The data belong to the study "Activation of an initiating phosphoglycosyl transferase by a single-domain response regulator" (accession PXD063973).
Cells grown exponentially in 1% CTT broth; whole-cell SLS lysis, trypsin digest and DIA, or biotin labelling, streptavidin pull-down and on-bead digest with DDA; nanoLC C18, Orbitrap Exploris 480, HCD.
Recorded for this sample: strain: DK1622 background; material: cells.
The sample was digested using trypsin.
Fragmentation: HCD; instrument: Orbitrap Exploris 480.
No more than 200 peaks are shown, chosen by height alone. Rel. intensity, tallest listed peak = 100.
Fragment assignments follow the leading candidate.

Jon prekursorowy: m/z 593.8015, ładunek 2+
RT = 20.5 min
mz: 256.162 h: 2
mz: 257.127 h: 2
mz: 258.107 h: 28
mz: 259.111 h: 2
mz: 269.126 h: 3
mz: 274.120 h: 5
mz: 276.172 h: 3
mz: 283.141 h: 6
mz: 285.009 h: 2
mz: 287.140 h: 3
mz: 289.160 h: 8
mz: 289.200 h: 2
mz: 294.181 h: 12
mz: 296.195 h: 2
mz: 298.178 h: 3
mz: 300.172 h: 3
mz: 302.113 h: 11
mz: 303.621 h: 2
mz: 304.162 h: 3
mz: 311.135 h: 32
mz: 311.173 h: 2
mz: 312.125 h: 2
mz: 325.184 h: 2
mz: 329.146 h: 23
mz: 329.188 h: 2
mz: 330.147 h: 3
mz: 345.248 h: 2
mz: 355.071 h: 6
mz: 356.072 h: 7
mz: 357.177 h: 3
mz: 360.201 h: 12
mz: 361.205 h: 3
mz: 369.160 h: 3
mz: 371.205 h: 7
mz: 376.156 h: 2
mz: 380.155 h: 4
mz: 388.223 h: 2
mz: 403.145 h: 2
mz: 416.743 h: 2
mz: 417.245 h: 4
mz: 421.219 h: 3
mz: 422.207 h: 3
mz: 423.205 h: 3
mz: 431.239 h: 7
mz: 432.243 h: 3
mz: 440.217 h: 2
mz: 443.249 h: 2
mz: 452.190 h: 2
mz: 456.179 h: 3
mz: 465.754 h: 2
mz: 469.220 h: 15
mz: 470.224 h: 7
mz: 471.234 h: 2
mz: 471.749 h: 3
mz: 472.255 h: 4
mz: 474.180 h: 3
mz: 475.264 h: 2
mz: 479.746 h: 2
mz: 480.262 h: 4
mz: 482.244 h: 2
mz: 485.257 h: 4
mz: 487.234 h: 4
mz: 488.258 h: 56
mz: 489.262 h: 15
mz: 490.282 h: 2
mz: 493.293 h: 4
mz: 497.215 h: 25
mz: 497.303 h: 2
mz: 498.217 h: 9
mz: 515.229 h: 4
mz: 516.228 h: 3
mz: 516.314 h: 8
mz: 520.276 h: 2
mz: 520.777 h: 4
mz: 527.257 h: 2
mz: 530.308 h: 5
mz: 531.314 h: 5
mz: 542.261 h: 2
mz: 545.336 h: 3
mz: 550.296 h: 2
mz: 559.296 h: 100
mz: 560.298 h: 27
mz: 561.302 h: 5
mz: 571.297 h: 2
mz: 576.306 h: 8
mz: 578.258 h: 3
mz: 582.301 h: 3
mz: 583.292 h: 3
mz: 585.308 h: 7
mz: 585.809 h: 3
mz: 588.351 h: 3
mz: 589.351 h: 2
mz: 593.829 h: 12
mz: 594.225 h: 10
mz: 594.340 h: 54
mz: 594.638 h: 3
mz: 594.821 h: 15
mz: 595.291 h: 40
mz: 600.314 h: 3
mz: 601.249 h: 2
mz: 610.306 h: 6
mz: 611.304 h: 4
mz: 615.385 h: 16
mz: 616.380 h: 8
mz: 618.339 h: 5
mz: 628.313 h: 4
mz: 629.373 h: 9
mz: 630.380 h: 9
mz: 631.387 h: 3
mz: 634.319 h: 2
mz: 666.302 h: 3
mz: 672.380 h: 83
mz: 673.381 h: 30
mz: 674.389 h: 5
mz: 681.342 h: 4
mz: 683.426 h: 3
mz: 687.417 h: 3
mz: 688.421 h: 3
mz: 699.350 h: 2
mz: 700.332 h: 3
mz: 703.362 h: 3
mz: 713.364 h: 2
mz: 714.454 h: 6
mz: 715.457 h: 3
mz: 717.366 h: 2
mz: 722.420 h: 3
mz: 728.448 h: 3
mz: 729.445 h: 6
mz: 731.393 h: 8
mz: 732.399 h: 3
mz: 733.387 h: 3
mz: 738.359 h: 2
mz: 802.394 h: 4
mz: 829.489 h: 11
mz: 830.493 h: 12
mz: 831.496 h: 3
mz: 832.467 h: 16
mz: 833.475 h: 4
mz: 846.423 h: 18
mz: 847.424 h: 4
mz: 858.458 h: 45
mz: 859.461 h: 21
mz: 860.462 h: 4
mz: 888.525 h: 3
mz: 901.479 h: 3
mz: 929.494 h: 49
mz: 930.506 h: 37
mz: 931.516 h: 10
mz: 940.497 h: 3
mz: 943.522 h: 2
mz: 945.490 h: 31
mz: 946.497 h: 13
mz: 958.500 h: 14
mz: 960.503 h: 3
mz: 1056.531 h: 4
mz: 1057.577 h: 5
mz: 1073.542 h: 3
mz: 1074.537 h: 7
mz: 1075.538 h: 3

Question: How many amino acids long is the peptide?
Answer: The peptide is 12 residues long.

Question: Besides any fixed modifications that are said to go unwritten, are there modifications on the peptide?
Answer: No.

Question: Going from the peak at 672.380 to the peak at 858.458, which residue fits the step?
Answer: Gap of 186.078 observed, consistent with residue mass 186.079 for tryptophan (W).

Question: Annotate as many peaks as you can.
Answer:
* 289.160 = y(3)
* 360.201 = y(4)
* 431.239 = y(5)
* 488.258 = y(6)
* 559.296 = y(7)
* 672.380 = y(8)
* 858.458 = y(9)
* 929.494 = y(10)
* 258.107 = b(2)
* 329.146 = b(3)
* 515.229 = b(4)
* 628.313 = b(5)
* 699.350 = b(6)
* 471.234 = y(6)-NH3
* 542.261 = y(7)-NH3
* 421.219 = y(9)-NH3²⁺
* 520.777 = y(11)-NH3²⁺
* 311.135 = b(3)-H2O
* 312.125 = b(3)-NH3
* 497.215 = b(4)-H2O
* 610.306 = b(5)-H2O
* 681.342 = b(6)-H2O
* 738.359 = b(7)-H2O
* 487.234 = a(4)
* 600.314 = a(5)
* 257.127 = internal GAAG
* 300.172 = internal WL
* 259.111 = b(2) 13C
* 330.147 = b(3) 13C
* 361.205 = y(4) 13C
* 432.243 = y(5) 13C
* 489.262 = y(6) 13C
* 498.217 = b(4)-H2O 13C
* 560.298 = y(7) 13C
* 561.302 = y(7) 13C2
* 611.304 = b(5)-H2O 13C
* 673.381 = y(8) 13C
* 674.389 = y(8) 13C2
* 859.461 = y(9) 13C
* 860.462 = y(9) 13C2

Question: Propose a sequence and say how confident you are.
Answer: EQAWLAGAAGGR
Confidence: 0.99
Not ruled out: none found

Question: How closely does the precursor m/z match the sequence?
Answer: The expected m/z is 593.8018, making the error -0.5 ppm.

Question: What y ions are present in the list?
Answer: y3, y4, y5, y6, y7, y8, y9 and y10.

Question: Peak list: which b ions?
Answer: b2, b3, b4, b5 and b6.

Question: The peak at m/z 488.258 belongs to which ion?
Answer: The identity of the m/z 488.258 peak is y(6): the last 6 residues (GAAGGR), charge 1+.